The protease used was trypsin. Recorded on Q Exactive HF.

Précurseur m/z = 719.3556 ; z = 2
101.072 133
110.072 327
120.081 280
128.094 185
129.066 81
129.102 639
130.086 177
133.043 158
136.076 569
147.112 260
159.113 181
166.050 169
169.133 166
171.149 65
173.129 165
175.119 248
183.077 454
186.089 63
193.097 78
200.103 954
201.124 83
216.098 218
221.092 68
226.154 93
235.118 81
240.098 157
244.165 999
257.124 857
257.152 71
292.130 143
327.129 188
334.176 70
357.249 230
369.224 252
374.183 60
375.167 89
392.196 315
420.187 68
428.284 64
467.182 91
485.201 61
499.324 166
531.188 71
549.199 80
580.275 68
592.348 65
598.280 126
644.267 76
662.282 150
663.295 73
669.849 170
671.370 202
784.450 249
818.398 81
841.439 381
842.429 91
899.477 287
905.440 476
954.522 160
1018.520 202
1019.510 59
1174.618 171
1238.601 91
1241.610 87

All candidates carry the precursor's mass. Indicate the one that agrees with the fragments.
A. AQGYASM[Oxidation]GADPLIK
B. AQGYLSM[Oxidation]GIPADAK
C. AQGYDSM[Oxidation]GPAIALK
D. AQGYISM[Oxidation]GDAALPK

The answer is D, AQGYISM[Oxidation]GDAALPK. Looking at matched b and y ions, we get 6 for A, 9 for B, 6 for C and 13 for D.

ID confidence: confident, 99%
Assignments:
147.112  y1
244.165  y2
357.249  y3
428.284  y4
499.324  y5
671.370  y7
818.398  y8
905.440  y9
1018.520  y10
1238.601  y12
200.103  b2
257.124  b3
420.187  b4
129.102  y1-H2O
130.086  y1-NH3
226.154  y2-H2O
841.439  y9-CH4SO
954.522  y10-CH4SO
183.077  b2-NH3
240.098  b3-NH3
173.129  int IS-CO
186.089  int QG
193.097  int GY-CO
201.124  int IS
221.092  int GY
334.176  int GYI
101.072  Imm-Q
136.076  Imm-Y